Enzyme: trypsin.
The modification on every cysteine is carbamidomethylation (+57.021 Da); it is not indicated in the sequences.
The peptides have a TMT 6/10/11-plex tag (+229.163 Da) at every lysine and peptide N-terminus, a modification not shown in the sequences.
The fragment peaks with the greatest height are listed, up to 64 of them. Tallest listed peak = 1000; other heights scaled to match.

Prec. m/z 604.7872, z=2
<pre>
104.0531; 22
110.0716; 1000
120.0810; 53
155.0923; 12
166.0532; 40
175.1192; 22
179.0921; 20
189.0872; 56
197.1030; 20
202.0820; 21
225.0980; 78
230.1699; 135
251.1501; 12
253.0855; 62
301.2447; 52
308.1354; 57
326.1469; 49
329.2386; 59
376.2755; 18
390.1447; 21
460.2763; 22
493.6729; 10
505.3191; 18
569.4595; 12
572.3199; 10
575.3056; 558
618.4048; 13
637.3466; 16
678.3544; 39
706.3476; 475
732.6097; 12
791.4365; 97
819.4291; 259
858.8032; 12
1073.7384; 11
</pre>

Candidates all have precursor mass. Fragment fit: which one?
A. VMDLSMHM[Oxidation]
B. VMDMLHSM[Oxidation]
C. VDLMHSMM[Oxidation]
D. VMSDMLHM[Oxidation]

Option B: VMDMLHSM[Oxidation]. Totals of matched b and y ions: 4 for A, 8 for B, 2 for C and 3 for D.

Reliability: very high
What each peak is: y1 = 166.05, y2 = 253.09, y3 = 390.14, b1 = 329.24, b2 = 460.28, b3 = 575.31, b4 = 706.35, b5 = 819.43, y2-64 = 189.09, y3-64 = 326.15, a1 = 301.24, a4 = 678.35, a5 = 791.44, internal HS-28 = 197.10, internal HS = 225.10, internal LH = 251.15, imm. M = 104.05, imm. H = 110.07, whole tag = 230.17